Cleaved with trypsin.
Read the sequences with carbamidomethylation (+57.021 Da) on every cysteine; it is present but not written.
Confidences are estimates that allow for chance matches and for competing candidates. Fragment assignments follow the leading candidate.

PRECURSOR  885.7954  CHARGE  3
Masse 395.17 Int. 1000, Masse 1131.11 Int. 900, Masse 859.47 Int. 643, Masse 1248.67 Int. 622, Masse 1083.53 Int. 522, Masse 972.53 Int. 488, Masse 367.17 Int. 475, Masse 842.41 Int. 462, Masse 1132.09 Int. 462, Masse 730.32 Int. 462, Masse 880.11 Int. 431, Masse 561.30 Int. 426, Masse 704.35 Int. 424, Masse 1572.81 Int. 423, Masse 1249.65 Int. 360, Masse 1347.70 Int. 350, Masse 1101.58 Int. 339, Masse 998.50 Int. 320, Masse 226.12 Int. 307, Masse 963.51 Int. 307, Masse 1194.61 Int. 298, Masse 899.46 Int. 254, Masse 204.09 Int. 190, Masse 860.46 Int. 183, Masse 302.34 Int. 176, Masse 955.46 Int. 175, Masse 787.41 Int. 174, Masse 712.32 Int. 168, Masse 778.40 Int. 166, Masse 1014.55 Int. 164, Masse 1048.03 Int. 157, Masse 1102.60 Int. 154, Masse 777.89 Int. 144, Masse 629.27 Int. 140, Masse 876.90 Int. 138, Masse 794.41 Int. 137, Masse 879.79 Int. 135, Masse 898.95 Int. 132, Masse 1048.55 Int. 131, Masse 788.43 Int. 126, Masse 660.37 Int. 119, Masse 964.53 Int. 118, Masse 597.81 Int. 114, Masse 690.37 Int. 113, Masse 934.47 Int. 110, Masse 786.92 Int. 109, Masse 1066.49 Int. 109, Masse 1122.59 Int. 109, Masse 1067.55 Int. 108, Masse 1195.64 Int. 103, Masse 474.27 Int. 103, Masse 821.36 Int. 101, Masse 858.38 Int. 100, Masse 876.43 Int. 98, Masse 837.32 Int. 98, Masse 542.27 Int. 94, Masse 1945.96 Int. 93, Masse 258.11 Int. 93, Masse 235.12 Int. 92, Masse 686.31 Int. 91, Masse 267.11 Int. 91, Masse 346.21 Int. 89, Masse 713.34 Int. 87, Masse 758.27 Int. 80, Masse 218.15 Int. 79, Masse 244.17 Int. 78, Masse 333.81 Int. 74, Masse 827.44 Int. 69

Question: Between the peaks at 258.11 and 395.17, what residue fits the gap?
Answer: Observed 137.06, residue mass 137.06, matched to histidine (H).

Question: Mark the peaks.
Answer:
- 218.15: y2
- 346.21: y3
- 474.27: y4
- 561.30: y5
- 660.37: y6
- 788.43: y7
- 859.47: y8
- 972.53: y9
- 1101.58: y10
- 1248.67: y11
- 1347.70: y12
- 1572.81: y14
- 786.92: y14(2+)
- 963.51: y17(2+)
- 1131.11: y20(2+)
- 258.11: b3
- 395.17: b4
- 629.27: b6
- 730.32: b7
- 1083.53: b10
- 542.27: b10(2+)
- 704.35: b13(2+)
- 777.89: b14(2+)
- 842.41: b15(2+)
- 898.95: b16(2+)
- 934.47: b17(2+)
- 998.50: b18(2+)
- 1048.03: b19(2+)
- 778.40: y14-NH3(2+)
- 1122.59: y20-NH3(2+)
- 712.32: b7-H2O
- 1066.49: b10-NH3
- 367.17: a4
- 879.79: precursor-H2O(3+)
- 880.11: precursor-NH3(3+)
- 226.12: internal-PQ
- 235.12: internal-HP
- 267.11: internal-EH

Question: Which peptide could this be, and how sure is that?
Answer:
1. GAEHPHTPQKPQVFEIAQVSQQAK [99%]

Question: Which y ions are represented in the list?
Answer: y2, y3, y4, y5, y6, y7, y8, y9, y10, y11, y12, y14, y17 and y20.

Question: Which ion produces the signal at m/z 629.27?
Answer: The peak at m/z 629.27 belongs to b6, i.e. the first 6 residues (GAEHPH), charge 1+.

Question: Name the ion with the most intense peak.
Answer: The annotation at m/z 395.17 is b4, which stands for the first 4 residues (GAEH), charge 1+.